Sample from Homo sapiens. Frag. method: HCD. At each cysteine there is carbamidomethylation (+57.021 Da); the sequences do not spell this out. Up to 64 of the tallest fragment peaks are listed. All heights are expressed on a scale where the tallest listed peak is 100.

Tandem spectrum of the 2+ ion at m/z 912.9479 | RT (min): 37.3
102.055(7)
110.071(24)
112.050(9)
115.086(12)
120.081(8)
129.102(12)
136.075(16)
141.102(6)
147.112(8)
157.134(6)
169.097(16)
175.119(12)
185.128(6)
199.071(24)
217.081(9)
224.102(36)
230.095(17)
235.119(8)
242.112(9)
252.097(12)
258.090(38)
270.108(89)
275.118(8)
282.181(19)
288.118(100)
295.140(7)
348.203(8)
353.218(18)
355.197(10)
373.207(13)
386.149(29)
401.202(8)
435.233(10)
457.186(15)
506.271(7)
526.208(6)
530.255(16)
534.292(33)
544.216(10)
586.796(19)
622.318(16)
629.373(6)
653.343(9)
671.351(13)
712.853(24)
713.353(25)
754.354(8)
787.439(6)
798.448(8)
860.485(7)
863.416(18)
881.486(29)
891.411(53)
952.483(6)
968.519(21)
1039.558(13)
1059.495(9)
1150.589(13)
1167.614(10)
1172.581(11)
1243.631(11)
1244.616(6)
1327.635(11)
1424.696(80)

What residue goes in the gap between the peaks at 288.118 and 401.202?
The separation is 113.084, consistent with leucine or isoleucine (L/I) at residue mass 113.084.

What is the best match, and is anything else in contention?
ESALPCQASPLHPALAY
P(correct): 0.99

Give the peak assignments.
102.055 is a1, 110.071 is imm(H), 136.075 is imm(Y), 141.102 is int. PA-CO, 157.134 is int. AL-CO, 169.097 is int. PA, 185.128 is int. AL, 199.071 is b2-H2O, 217.081 is b2, 230.095 is int. PC-CO, 235.119 is int. HP, 258.090 is int. PC, 270.108 is b3-H2O, 282.181 is int. ALP, 288.118 is b3, 348.203 is int. PLH, 353.218 is int. PALA, 373.207 is a4, 386.149 is int. PCQ, 401.202 is b4, 435.233 is int. SPLH, 457.186 is int. PCQA, 534.292 is y5, 544.216 is int. PCQAS, 629.373 is int. PLHPAL, 671.351 is y6, 712.853 is y13^2+, 713.353 is y13^2+ M+1, 881.486 is y8, 968.519 is y9, 1039.558 is y10, 1150.589 is y11-NH3, 1167.614 is y11, 1327.635 is y12, 1424.696 is y13

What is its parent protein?
Glycosylated lysosomal membrane protein (GLMP, Q8WWB7), residues 295 to 311.